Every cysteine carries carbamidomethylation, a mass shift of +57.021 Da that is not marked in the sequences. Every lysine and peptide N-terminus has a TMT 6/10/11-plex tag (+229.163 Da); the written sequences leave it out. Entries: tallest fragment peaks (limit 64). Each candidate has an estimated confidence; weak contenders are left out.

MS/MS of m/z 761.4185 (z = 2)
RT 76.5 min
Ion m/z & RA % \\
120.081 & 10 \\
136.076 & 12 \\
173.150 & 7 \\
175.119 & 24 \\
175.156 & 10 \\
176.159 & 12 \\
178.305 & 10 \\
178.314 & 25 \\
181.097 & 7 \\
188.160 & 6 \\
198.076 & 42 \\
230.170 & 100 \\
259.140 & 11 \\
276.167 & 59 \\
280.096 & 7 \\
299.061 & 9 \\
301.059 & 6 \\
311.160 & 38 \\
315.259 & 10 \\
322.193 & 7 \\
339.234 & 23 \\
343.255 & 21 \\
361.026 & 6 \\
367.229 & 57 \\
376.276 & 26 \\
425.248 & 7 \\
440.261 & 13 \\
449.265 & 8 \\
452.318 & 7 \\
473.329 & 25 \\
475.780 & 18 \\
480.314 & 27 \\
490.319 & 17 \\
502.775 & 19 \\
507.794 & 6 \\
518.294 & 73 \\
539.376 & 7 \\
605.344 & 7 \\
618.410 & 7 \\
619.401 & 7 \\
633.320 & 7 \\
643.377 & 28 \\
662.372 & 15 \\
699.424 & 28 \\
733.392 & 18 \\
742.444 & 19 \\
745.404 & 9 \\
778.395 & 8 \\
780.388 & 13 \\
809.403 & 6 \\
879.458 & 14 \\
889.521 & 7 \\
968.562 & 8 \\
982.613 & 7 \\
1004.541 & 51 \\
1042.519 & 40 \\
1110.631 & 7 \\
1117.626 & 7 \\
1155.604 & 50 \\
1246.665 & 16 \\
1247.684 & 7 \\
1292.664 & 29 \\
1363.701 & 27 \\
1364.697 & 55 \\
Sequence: HLYVFDLETR
Confidence: near certain
Precursor mass error: +2.3 ppm
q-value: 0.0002
Observed mass: 1520.822 Da
Labelled peaks: 175.119 (y1), 276.167 (y2), 518.294 (y4), 633.320 (y5), 780.388 (y6), 879.458 (y7), 1042.519 (y8), 1155.604 (y9), 367.229 (b1), 480.314 (b2), 643.377 (b3), 742.444 (b4), 889.521 (b5), 1004.541 (b6), 502.775 (b6²⁺), 1117.626 (b7), 1246.665 (b8), 259.140 (y2-NH3), 339.234 (a1), 452.318 (a2), 120.081 (imm(F)), 136.076 (imm(Y)), 230.170 (cleaved tag)

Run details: In terms of species, the sample is from Arabidopsis thaliana. Seedlings lysed in urea/SDS buffer, FASP digestion, TMT6 labelling, offline pre-fractionation on Ultimate 3000, nano-LC-MS/MS on Orbitrap Fusion Lumos with EASY-nLC; Proteome Discoverer 2.1 and Scaffold Q+. Recorded for this sample: strain: Col-4; material: seedlings; genotype: wild type; medium: half-strength Murashige and Skoog, 1% sucrose, agar; fraction: 5. Proteins were digested with trypsin. The fragmentation method was HCD, and the measurements were made on Orbitrap Fusion Lumos.